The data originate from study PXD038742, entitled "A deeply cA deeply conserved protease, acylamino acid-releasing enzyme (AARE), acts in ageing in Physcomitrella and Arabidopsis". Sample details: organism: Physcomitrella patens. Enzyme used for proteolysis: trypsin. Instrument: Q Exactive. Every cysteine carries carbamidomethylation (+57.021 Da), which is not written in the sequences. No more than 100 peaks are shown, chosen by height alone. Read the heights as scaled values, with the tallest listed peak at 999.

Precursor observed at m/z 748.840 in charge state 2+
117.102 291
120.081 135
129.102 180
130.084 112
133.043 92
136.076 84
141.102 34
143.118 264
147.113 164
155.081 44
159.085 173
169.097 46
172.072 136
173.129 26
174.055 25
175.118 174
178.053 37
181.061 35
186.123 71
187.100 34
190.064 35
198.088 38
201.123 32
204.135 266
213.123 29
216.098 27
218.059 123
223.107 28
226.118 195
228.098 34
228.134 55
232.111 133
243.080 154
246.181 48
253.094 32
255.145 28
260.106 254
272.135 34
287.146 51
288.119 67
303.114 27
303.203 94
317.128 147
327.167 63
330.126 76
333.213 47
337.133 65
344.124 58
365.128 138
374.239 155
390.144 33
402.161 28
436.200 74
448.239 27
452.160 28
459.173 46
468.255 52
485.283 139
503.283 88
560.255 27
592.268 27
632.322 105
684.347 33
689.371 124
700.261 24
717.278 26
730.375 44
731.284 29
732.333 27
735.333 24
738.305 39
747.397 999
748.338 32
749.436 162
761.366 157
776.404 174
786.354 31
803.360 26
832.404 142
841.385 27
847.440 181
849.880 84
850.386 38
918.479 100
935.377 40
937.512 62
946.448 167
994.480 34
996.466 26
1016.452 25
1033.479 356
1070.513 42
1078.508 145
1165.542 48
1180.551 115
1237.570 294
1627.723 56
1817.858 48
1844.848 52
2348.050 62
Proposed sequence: VCGFSNAEEEAVGK (99%)
Mods: only the fixed ones
Elemental formula: C62H97N17O24S
Calculated monoisotopic mass: 1495.6613 Da
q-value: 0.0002
Protein: DJ-1/PfpI domain-containing protein (LOC112288629, A9RPR5)
Neutral mass: 1495.665 Da
Residues whose order the peaks leave open: V1-C2
Fragment annotation:
y10	1033.48
y12	1237.57
y2	204.14
b2	260.11
y1-H2O	129.10
y9	946.45
y1	147.11
y7	761.37
y4	374.24
b3	317.13
y8	832.40
internal CGF	365.13
immonium F	120.08
a2	232.11
y11	1180.55
y1-NH3	130.08
y6	632.32
y3	303.20
immonium C(cam)	133.04
y5	503.28
y2-H2O	186.12
internal AVG	228.13
internal AEEE	459.17
internal CGFS	452.16
internal SNAE	402.16
y10-NH3	1016.45